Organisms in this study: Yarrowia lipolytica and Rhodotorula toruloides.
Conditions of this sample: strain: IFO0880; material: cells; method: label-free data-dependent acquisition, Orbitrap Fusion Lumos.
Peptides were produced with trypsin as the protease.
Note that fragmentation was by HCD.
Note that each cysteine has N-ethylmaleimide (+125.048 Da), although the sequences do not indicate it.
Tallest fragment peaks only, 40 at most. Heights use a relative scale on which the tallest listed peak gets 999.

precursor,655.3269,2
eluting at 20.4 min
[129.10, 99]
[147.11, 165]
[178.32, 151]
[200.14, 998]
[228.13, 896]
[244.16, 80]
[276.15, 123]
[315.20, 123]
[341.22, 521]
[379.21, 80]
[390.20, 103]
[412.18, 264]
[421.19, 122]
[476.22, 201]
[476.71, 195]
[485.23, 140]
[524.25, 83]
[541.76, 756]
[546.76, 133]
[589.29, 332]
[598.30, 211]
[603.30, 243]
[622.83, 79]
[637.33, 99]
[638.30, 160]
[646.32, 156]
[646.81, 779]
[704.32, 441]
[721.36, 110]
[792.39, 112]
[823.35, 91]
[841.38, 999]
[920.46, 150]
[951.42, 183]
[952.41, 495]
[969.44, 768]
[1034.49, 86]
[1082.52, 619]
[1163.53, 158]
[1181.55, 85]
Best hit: NLIQHDAQNEK (99%)
PTMs: none | Formula: C54H88N18O20 | Monoisotopic mass: 1308.6422 Da | Precursor mass error: -2.3 ppm | Cleavages seen: 10 of 10 | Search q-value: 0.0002 | Precursor neutral mass: 1308.639 Da | Cleavage: one end was not made by the enzyme | Residues whose order the peaks leave open: none
Explained peaks: 147.11 (y1); 276.15 (y2); 390.20 (y3); 589.29 (y5); 704.32 (y6); 841.38 (y7); 421.19 (y7^2); 969.44 (y8); 485.23 (y8^2); 1082.52 (y9); 541.76 (y9^2); 598.30 (y10^2); 228.13 (b2); 341.22 (b3); 721.36 (b6); 792.39 (b7); 920.46 (b8); 1034.49 (b9); 1163.53 (b10); 129.10 (y1-H2O); 412.18 (y7-H2O^2); 951.42 (y8-H2O); 952.41 (y8-NH3); 476.22 (y8-H2O^2); 476.71 (y8-NH3^2); 200.14 (a2); 646.32 (parent-H2O^2); 646.81 (parent-NH3^2); 379.21 (internal-IQH)